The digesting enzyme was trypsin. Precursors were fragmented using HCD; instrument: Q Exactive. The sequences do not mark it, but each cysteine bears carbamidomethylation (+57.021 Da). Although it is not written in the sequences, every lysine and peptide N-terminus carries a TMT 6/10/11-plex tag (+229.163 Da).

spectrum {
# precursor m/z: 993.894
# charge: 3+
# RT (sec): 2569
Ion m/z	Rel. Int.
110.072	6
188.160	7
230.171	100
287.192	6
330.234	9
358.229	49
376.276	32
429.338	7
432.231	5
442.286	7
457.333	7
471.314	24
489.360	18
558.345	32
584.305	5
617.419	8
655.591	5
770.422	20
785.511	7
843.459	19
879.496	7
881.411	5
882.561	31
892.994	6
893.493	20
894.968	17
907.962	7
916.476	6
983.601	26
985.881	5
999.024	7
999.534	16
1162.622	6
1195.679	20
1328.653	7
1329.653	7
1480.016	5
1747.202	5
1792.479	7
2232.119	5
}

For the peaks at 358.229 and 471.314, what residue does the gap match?
The difference is 113.085, which corresponds to leucine or isoleucine (L/I), residue mass 113.084.

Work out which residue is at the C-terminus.
Lysine, written K.

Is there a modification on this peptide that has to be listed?
No, nothing to report.

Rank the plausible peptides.
GAISPDVESQDKVPDTPPAQLK - 0.99

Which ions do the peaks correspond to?
230.171 whole tag, 358.229 b2, 376.276 y1, 558.345 b4, 882.561 y6, 983.601 y7, 471.314 b3, 770.422 b6, 1195.679 y9, 843.459 b12²⁺, 489.360 y2, 999.534 b15²⁺ M+1, 330.234 a2, 617.419 y3, 1329.653 b11 M+1, 429.338 internal KV-CO, 999.024 b15²⁺, 1328.653 b11, 785.511 y5, 457.333 internal KV, 892.994 b13²⁺, 287.192 b1

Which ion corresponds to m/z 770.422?
That peak, m/z 770.422, is b6: the first 6 residues (GAISPD), charge 1+.